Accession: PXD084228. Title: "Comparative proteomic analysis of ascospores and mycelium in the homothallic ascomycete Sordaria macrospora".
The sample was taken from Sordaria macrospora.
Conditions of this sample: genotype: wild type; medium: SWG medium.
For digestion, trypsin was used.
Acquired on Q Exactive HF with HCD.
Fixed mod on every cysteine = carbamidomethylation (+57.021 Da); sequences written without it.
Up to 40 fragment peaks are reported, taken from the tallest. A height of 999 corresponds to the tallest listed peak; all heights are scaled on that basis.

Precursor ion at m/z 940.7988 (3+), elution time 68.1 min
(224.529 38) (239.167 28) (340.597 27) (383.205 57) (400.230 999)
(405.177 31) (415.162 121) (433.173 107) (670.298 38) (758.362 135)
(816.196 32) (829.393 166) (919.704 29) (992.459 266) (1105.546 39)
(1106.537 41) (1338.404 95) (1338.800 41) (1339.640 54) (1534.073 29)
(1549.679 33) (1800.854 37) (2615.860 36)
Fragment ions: y3-NH3 at 383.205, y3 at 400.230, a4 at 405.177, b4-H2O at 415.162, b4 at 433.173, y6 at 758.362, y7 at 829.393, y8 at 992.459, y9 at 1105.546, y11 at 1339.640
Putative IDs:
1) [Gln->pyro-Glu]-QGYTQHGGLRPFGVSFIYAGWDPQR (90%)
Molecular formula: C131H182N36O35
Explained intensity: 80%
Backbone bonds with an ion: 7 of 24
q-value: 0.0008
Protein: Proteasome subunit alpha type (SMACR_06967, A0A8S8ZLQ7)
Organism: Sordaria macrospora
Stretches of unproven order: Q1-T4, Q5-V14, S15-F16, G20-D22, P23-R25